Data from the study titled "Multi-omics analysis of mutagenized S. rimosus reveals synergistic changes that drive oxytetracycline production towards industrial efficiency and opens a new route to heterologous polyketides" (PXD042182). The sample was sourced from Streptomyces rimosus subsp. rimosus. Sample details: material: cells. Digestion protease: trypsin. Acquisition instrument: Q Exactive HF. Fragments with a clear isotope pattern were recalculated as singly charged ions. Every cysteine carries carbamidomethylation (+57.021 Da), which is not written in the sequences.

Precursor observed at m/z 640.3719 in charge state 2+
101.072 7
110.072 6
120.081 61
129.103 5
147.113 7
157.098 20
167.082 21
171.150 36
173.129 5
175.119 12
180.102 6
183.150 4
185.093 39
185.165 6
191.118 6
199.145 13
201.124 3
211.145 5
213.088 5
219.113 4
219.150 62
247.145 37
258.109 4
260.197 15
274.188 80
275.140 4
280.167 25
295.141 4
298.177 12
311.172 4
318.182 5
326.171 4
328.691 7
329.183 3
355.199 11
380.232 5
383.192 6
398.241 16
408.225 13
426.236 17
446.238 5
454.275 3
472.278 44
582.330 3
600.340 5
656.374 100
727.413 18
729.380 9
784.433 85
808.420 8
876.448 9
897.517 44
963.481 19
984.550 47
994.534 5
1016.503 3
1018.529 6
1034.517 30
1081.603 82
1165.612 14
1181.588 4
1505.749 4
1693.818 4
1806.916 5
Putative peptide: VVPSLGAPIGDVR (very strong)
Mods: none
Elemental formula: C57H98N16O17
Cleavages seen: 9 of 12
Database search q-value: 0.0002
From protein: Tyrocidine synthase 3 (tycC3, A0ABY3YY77)
Residues: 1760-1772
Observed mass: 1278.729 Da
Order taken from the database: P8-I9, G10-D11
Peak assignments:
656.374 y6
784.433 y8
1081.603 y11
274.188 y2
984.550 y10
897.517 y9
185.093 internal PS
171.150 a2
280.167 internal PSL-H2O
167.082 internal PS-H2O
157.098 internal PS-CO
727.413 y7
426.236 internal PSLGA
199.145 b2
175.119 y1
298.177 internal PSL
355.199 internal PSLG
328.691 y6²⁺
383.192 internal PIGD
211.145 internal PI
446.238 y4
173.129 internal SL-CO
183.150 internal PI-CO
329.183 internal SLGA
582.330 y12-NH3²⁺
201.124 internal SL